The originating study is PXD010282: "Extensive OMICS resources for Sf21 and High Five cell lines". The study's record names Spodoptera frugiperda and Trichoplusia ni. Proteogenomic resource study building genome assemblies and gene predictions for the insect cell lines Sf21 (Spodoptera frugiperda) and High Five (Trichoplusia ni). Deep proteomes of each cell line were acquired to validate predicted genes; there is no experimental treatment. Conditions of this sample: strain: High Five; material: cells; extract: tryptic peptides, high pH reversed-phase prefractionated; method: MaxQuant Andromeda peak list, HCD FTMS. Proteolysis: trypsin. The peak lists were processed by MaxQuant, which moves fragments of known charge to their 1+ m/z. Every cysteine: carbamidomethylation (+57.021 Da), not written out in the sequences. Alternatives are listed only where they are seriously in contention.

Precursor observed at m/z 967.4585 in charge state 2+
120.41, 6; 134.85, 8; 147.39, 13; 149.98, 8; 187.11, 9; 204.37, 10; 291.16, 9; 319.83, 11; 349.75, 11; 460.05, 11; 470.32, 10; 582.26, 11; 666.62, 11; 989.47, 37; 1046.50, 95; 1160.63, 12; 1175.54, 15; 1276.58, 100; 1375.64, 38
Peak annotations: 989.47 -> y(9), 1046.50 -> y(10), 1175.54 -> y(11), 1276.58 -> y(12), 1375.64 -> y(13)
Match: ALTGSEVTEGPCVAVACGR
ID confidence: 90%
Molecular formula: C78H132N24O29S2 | Precursor mass error: -0.5 ppm | Cleavages seen: 5 of 18 | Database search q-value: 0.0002 | From protein: non-specific serine/threonine protein kinase (LOC113503141, A0A7E5WKW3) | Position in protein: 1555-1573 | Protein's organism: Trichoplusia ni